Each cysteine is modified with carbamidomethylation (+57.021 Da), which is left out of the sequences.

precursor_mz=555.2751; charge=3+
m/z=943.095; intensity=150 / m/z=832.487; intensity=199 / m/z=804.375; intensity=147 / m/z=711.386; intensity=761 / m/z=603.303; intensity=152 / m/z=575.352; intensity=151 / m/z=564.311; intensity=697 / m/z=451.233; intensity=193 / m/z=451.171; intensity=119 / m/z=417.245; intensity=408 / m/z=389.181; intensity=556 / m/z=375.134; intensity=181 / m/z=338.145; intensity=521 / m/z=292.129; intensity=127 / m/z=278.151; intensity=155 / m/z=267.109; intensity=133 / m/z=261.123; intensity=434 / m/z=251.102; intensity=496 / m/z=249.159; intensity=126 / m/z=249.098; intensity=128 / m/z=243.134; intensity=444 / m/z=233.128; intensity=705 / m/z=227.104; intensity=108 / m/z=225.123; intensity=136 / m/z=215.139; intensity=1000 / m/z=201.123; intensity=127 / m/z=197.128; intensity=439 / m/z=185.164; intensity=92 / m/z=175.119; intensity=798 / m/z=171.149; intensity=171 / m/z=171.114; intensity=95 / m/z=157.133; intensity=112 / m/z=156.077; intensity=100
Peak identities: 175.12 [y1 +R], 417.25 [y3 +LE], 564.31 [y4 +F], 711.39 [y5 +F], 267.11 [b2 +EH], 338.15 [b3 +A], 451.23 [b4 +I], 249.10 [b2-H2O]
Likeliest peptide: EHAITSNEAFFLER
Assignment confidence: 99%
PTMs: none
Intensity explained: 36%
Cleavages seen: 7 of 13
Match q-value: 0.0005
Precursor neutral mass: 1662.803 Da
Stretches of unproven order: E1-H2, T5-A9, L12-E13

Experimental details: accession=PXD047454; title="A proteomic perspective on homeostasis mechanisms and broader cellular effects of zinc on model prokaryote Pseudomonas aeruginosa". Organism(s): Pseudomonas aeruginosa PAO1. Sample conditions: material: cells; medium: M9 minimal medium; time: 16 h (mid-log phase). The digestion used trypsin. Data acquired on Q Exactive.